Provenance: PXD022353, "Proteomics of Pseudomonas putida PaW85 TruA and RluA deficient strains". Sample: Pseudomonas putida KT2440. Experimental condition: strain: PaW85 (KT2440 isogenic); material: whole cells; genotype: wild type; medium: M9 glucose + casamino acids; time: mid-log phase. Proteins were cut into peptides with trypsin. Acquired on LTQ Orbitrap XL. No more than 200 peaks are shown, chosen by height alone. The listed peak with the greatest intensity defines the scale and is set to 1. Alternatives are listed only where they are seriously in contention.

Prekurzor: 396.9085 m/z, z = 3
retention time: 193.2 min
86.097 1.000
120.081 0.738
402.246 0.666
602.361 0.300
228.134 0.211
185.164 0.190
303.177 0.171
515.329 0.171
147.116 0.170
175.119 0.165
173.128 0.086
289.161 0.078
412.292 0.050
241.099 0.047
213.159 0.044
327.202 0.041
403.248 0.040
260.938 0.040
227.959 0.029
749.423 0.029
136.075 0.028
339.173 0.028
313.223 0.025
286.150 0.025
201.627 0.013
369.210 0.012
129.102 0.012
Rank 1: VLGGLFSIVQR
Probability correct: 99%
Precursor mass error: +0.9 ppm; Matched intensity: 86%; Bond coverage: 8 of 10; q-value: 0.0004; Protein: oligopeptidase A (prlC, Q88RN3); Location: 364-374; Measured neutral mass: 1187.704 Da; Residues the ladder does not order: V1-L2
Interpreted peaks:
  86.097 immonium L/I
  120.081 immonium F
  175.119 y1
  185.164 a2
  201.627 y3^2+
  213.159 b2
  228.134 int. VQ
  286.150 y2-17
  303.177 y2
  327.202 b4
  402.246 y3
  403.248 y3 13C
  515.329 y4
  602.361 y5
  749.423 y6